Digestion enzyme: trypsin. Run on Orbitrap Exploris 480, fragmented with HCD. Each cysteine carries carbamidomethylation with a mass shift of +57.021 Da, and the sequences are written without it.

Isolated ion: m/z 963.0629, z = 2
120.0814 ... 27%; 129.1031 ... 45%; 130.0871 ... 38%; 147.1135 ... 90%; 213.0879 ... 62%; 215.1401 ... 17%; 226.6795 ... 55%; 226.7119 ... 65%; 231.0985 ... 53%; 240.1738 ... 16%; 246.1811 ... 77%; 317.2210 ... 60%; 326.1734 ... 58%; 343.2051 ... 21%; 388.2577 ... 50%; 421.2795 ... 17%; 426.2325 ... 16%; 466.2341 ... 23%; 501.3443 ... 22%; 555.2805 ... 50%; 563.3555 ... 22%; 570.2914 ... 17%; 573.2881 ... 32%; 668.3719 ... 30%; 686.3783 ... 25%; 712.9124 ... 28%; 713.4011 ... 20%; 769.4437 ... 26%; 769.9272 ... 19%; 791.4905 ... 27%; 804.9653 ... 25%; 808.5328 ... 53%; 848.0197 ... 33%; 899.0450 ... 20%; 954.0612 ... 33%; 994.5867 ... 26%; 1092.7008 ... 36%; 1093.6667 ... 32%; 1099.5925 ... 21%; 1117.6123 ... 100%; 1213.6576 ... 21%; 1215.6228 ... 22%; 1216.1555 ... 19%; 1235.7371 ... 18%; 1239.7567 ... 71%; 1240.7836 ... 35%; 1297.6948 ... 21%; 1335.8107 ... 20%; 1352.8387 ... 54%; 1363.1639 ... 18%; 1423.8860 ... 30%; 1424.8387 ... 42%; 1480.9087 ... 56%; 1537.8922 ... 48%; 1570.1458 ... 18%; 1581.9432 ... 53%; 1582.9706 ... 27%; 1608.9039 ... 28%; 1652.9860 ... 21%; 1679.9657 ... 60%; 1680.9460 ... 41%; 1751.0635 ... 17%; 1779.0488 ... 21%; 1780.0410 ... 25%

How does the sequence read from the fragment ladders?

Precursor: m/z 963.0629; charge: 2+; neutral mass: 1924.111 Da.

y series, read from the C-terminus, beginning at water plus a proton (19.018):
y1 147.1135: +128.0957 = K
y2 246.1811: +99.0676 = V
y3 317.2210: +71.0399 = A
y4 388.2577: +71.0367 = A
y5 501.3443: +113.0866 = L/I
y? 808.5328: +307.1885 = a stretch that the mass alone does not identify
y? 1092.7008: +284.1680 = a gap that could be Q + R
y? 1239.7567: +147.0559 = F
y? 1352.8387: +113.0820 = L/I
y? 1423.8860: +71.0473 = A
y? 1480.9087: +57.0227 = G
y? 1581.9432: +101.0345 = T
Delta (MH+ - last y): 343.18 = a stretch that the mass alone does not identify

From a start of one proton (1.007), the b ions read from the N-terminal end:
b2 231.0985: +230.0912 = a gap that could be E + T, or M + V
b? 573.2881: +342.1896 = a gap that could be R + W
b? 686.3783: +113.0902 = L/I
b? 1117.6123: +431.2340 = a stretch that the mass alone does not identify
b? 1537.8922: +420.2799 = a stretch that the mass alone does not identify
b? 1679.9657: +142.0735 = a mass that would fit A + A
b? 1779.0488: +99.0831 = V
The last b ion falls 128.06 short of MH+ minus water, which corresponds to K

Between the cleavages of b 231.0985 and y 1581.9432, by the precursor mass: 113.08 = L/I

Partial sequence: <gap 230.0912>LTGALF<gap 284.1680><gap 307.1885>LAAVK. Leu and Ile weigh the same, so both are written L.

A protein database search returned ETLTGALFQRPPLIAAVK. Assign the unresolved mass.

230.0912 Da is ET, whose residues add up to 230.090.
284.1680 Da is QR, whose residues add up to 284.160.
307.1885 Da is PPL, whose residues add up to 307.190.
The peptide's calculated mass is 1924.115 Da.

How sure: very strong
Peaks accounted for: 147.1135 = y1; 246.1811 = y2; 317.2210 = y3; 388.2577 = y4; 501.3443 = y5; 808.5328 = y8; 1092.7008 = y10; 1239.7567 = y11; 1352.8387 = y12; 1423.8860 = y13; 1480.9087 = y14; 1581.9432 = y15; 791.4905 = y15²⁺; 848.0197 = y16²⁺; 231.0985 = b2; 573.2881 = b6; 686.3783 = b7; 1117.6123 = b10; 712.9124 = b13²⁺; 1537.8922 = b14; 769.4437 = b14²⁺; 1608.9039 = b15; 804.9653 = b15²⁺; 1679.9657 = b16; 1779.0488 = b17; 129.1031 = y1-H2O; 130.0871 = y1-NH3; 1335.8107 = y12-NH3; 213.0879 = b2-H2O; 326.1734 = b3-H2O; 555.2805 = b6-H2O; 668.3719 = b7-H2O; 1099.5925 = b10-H2O; 954.0612 = parent-H2O²⁺; 215.1401 = internal TL; 563.3555 = internal PPLIAA; 120.0814 = immonium F; 1780.0410 = b17+i